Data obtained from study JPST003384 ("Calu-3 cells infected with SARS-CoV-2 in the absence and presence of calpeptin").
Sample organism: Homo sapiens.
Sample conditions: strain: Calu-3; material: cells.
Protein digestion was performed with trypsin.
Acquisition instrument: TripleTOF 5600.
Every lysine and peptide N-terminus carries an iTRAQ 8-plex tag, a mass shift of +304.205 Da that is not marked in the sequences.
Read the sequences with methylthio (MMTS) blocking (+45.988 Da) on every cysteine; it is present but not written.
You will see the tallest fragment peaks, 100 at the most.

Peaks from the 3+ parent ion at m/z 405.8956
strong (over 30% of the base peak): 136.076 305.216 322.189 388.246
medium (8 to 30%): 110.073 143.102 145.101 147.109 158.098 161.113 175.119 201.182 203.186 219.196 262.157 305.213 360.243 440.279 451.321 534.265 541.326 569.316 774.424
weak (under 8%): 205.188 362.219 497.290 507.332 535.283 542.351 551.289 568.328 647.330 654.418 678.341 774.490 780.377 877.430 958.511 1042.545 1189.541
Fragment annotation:
  175.119 y1 +R
  322.189 y2 +F
  534.265 y4 +PD
  569.316 b2 +TY
  541.326 a2
  654.418 a3
  136.076 Imm-Y
  305.213 intact tag
Likeliest peptide: TYLPDFR, probability 0.90
Mods: only the fixed ones
Chemical formula: C50[13C]7H86N13[15N]O15
Precursor error: +3.9 ppm
Neutral mass: 1214.665 Da
Order not fixed by the main ion series: T1-Y2, P4-D5